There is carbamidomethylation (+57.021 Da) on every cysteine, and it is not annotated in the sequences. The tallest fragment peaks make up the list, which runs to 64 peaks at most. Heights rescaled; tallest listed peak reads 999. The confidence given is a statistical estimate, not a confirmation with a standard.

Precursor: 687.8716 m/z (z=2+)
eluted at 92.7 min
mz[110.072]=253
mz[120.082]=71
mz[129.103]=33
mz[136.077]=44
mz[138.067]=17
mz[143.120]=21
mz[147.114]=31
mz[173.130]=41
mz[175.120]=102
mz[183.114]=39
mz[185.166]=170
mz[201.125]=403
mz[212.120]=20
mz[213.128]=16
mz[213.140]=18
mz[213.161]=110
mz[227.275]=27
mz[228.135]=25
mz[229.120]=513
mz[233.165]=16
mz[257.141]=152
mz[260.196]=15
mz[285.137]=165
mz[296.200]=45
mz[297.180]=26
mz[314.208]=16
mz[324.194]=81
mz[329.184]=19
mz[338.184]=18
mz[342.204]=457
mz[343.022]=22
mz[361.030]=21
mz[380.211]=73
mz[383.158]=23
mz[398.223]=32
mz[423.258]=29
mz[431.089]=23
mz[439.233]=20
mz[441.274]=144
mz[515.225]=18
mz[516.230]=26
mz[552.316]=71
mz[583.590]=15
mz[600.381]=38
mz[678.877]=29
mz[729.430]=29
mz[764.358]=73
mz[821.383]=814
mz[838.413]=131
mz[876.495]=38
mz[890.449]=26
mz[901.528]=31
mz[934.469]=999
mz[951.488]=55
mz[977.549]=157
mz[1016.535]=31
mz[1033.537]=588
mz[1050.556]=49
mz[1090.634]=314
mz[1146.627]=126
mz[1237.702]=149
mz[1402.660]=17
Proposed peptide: DIIVIGN[-17.0265]DITYR (75%)
Fragment ions:
175.120: y(1) +R
338.184: y(2) +Y
439.233: y(3) +T
552.316: y(4) +I
764.358: y(6) +N[-17.0265]D
821.383: y(7) +G
934.469: y(8) +I
1033.537: y(9) +V
1146.627: y(10) +I
229.120: b(2) +DI
342.204: b(3) +I
441.274: b(4) +V
324.194: b(3)-H2O
423.258: b(4)-H2O
201.125: a(2)
314.208: a(3)
185.166: int. IV-CO
213.161: int. IV
383.158: int. IGN[-17.0265]D
136.077: immonium Y

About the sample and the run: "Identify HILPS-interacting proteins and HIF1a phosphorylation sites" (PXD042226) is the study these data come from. The sample was obtained from Homo sapiens. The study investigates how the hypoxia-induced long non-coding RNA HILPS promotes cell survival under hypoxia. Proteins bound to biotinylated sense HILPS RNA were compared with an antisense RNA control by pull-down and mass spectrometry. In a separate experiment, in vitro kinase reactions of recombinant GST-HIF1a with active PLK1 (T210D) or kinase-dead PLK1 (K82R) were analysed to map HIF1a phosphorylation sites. Conditions of this sample: material: RNA pull-down eluate; treatment: bait: biotinylated antisense HILPS RNA (control). Digestion enzyme: trypsin. Recorded with HCD fragmentation (instrument: Q Exactive).